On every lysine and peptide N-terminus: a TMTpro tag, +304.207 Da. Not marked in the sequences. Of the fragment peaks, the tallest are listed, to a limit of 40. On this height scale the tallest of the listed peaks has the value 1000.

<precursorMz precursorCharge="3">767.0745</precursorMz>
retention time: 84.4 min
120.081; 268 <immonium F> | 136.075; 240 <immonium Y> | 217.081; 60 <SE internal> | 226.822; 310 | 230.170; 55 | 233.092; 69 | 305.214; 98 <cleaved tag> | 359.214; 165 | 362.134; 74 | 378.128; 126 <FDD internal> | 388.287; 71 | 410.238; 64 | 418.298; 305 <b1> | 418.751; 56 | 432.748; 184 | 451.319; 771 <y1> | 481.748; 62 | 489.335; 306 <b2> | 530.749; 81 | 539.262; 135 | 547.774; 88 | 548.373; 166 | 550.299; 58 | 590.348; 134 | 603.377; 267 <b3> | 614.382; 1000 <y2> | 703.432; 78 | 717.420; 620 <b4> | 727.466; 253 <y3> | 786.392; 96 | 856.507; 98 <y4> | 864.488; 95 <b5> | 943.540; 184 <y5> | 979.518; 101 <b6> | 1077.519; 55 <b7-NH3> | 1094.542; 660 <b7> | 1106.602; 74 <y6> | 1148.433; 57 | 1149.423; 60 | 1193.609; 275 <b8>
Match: LANNFDDVYSELYK (0.99)
Precursor mass error: -0.5 ppm | Explained intensity: 74% | Bond coverage: 13 of 13 | Neutral mass: 2298.202 Da | Residues the ladder does not order: none

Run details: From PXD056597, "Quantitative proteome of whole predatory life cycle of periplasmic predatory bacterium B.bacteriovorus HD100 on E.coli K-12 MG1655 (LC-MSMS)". The biological source of the sample is Bdellovibrio bacteriovorus HD100. The digestion used trypsin. The instrument was Orbitrap Fusion Lumos.